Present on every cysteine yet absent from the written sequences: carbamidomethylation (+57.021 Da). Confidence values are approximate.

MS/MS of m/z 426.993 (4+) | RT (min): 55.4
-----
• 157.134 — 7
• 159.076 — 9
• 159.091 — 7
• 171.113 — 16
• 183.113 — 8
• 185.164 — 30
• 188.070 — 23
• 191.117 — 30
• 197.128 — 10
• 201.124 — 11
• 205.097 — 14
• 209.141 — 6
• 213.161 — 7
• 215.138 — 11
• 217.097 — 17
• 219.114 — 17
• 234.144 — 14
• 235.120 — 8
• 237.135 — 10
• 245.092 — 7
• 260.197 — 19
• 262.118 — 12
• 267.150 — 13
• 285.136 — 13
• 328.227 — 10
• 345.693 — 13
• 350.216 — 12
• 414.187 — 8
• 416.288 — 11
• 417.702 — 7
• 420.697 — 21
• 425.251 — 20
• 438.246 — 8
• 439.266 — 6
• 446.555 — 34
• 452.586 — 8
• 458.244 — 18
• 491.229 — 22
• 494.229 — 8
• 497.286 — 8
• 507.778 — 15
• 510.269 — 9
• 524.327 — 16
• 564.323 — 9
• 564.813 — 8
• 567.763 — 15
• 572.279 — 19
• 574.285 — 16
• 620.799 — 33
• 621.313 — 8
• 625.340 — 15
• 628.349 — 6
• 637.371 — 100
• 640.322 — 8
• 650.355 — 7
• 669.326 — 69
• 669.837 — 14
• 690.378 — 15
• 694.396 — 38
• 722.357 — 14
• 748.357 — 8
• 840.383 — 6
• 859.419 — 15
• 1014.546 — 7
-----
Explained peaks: y2 at 260.197; y4 at 416.288; y9 2+ at 524.327; y11 2+ at 637.371; y11 3+ at 425.251; y12 2+ at 694.396; b2 at 171.113
Matches:
  VAFNPEQRPLHGVLK (confidence 90%)
Mods: none; Formula: C78H125N23O20; Theoretical neutral mass: 1703.9471 Da; Intensity explained: 22%; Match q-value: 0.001; Observed mass: 1703.943 Da; Order not fixed by the main ion series: V1-A2, P5-E6, Q7-H11, G12-V13, L14-K15

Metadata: Sample organism: Cricetulus griseus. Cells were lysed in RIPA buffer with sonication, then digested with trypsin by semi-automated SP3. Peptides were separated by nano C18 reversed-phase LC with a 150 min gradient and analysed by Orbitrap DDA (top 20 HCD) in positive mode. Experimental condition: strain: CHO-K1 (monoclonal antibody producing); material: cells; medium: SFM-II; treatment: 37 °C (no shift). Digested with trypsin. Instrument: Orbitrap Eclipse (fragmentation by HCD).